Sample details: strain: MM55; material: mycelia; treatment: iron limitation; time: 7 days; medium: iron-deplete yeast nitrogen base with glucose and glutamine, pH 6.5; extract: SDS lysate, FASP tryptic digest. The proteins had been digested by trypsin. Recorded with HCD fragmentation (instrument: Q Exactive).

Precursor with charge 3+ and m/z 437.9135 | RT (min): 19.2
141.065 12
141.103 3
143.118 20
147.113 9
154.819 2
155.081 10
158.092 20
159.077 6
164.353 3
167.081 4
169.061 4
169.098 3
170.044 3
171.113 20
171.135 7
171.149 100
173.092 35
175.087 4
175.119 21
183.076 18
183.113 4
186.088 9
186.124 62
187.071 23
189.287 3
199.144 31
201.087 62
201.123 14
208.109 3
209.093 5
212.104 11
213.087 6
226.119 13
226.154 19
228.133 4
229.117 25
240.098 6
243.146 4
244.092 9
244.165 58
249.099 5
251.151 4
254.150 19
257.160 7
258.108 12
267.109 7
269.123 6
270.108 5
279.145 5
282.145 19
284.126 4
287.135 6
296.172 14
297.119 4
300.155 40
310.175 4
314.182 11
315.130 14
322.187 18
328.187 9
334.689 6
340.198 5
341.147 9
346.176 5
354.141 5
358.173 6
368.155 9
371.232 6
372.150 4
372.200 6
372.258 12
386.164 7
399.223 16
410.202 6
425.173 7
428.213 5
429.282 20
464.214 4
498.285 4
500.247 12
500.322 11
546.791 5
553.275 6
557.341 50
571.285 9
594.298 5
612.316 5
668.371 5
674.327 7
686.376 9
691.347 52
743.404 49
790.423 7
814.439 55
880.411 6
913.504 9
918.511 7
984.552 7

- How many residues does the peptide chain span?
  The peptide is 14 residues long.

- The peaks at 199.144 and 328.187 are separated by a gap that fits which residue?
  The distance between the peaks is 129.043, which fits the residue mass of glutamate (E), 129.043.

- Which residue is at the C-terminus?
  Lysine [K].

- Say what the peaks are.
  147.113: y1 +K, 244.165: y2 +P, 372.258: y3 +K, 429.282: y4 +G, 500.322: y5 +A, 557.341: y6 +G, 686.376: y7 +E, 743.404: y8 +G, 372.200: y8^2, 814.439: y9 +A, 913.504: y10 +V, 984.552: y11 +A, 199.144: b2 +VV, 328.187: b3 +E, 399.223: b4 +A, 498.285: b5 +V, 226.154: y2-H2O, 668.371: y7-H2O, 334.689: y7-H2O^2, 310.175: b3-H2O, 171.149: a2, 186.088: int. GAG, 228.133: int. VAG, 240.098: int. AGE-H2O, 244.092: int. GEG, 257.160: int. AGK, 258.108: int. AGE, 282.145: int. VEA-H2O, 300.155: int. VEA, 314.182: int. GAGK, 315.130: int. AGEG

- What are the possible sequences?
  VVEAVAGEGAGKPK
Assignment confidence: 0.99

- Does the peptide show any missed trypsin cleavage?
  There are none.

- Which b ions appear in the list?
  b2, b3, b4 and b5.